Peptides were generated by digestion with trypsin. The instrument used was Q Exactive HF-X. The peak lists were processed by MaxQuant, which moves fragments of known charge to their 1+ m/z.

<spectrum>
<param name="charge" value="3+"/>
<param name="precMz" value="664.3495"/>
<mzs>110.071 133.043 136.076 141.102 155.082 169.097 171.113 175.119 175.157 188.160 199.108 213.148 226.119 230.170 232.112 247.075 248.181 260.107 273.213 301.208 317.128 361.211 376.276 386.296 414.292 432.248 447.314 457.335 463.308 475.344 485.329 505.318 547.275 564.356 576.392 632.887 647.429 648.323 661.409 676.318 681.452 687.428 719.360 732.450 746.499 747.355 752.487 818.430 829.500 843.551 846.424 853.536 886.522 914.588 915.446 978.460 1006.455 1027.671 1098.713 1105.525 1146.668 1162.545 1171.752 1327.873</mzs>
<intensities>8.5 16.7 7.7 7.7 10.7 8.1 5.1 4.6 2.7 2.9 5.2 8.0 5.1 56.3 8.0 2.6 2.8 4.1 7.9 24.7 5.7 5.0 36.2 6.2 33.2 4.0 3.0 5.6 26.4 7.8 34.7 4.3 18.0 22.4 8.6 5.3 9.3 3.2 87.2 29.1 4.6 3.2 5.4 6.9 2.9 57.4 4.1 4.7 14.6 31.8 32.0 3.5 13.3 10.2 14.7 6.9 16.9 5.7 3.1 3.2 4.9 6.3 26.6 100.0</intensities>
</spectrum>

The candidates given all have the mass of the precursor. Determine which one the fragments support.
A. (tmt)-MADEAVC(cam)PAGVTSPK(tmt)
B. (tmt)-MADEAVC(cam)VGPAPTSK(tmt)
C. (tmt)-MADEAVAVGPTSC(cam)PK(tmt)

Answer B: (tmt)-MADEAVC(cam)VGPAPTSK(tmt).

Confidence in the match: 99%
Fragment assignments:
- 133.043: Imm-C(cam)
- 141.102: internal PA-CO
- 155.082: internal GP
- 169.097: internal PA
- 171.113: internal AV
- 199.108: internal PT
- 226.119: internal GPA
- 230.170: tag ion
- 232.112: internal VC(cam)-CO
- 260.107: internal VC(cam)
- 317.128: internal C(cam)VG
- 361.211: b1
- 376.276: y1
- 432.248: b2
- 463.308: y2
- 547.275: b3
- 564.356: y3
- 648.323: a4
- 661.409: y4
- 676.318: b4
- 719.360: a5
- 732.450: y5
- 747.355: b5
- 818.430: a6
- 829.500: y6
- 846.424: b6
- 886.522: y7
- 978.460: a7
- 1006.455: b7
- 1105.525: b8
- 1162.545: b9